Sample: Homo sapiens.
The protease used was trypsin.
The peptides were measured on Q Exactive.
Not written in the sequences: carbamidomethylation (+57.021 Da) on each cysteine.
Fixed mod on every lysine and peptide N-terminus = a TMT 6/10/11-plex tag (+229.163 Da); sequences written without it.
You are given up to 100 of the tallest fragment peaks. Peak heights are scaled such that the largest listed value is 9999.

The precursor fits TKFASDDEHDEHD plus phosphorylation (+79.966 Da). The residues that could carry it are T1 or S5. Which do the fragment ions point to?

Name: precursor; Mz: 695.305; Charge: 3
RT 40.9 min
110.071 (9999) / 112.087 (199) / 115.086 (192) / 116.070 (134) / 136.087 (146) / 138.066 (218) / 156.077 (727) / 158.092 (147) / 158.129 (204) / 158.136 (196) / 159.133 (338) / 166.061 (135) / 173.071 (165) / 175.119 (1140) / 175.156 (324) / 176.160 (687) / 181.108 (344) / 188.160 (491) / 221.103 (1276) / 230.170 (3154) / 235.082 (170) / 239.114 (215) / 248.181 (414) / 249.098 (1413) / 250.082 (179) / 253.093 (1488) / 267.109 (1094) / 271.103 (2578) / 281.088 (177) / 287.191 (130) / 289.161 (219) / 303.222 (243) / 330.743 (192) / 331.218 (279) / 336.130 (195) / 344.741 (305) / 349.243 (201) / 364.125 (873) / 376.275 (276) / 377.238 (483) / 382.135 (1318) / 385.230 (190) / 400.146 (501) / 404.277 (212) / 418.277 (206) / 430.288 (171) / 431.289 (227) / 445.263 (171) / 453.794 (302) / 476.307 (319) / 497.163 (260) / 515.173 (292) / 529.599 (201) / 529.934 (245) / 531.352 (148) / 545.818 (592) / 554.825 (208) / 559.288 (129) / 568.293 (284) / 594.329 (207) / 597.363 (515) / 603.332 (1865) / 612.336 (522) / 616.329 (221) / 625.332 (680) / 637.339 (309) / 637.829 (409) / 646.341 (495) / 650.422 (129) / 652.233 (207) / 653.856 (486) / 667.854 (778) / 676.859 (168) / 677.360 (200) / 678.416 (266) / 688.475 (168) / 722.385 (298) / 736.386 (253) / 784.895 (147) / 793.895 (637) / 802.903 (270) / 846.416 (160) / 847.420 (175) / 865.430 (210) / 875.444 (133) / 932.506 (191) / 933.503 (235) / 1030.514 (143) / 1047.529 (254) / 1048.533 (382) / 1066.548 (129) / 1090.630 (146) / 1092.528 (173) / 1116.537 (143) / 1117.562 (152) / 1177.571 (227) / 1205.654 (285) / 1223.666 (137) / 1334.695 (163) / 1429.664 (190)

The modification is assigned to S5: TKFAS[Phospho]DDEHDEHD. A fit to b1 at 331.218, b2(2+) at 344.741 and b4(2+) at 453.794 is obtained with S5 and not with T1.

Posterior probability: 99%
Assigned peaks:
271.103	y2 +HD
400.146	y3 +E
515.173	y4 +D
652.233	y5 +H
331.218	b1 +T
688.475	b2 +K
344.741	b2(2+)
418.277	b3(2+) +F
453.794	b4(2+) +A
253.093	y2-H2O
382.135	y3-H2O
497.163	y4-H2O
1090.630	b6-H3PO4
545.818	b6-H3PO4(2+)
1205.654	b7-H3PO4
603.332	b7-H3PO4(2+)
1334.695	b8-H3PO4
667.854	b8-H3PO4(2+)
736.386	b9-H3PO4(2+)
793.895	b10-H3PO4(2+)
303.222	a1
239.114	int EH-CO
249.098	int EH-H2O
267.109	int EH
110.071	imm H
230.170	intact tag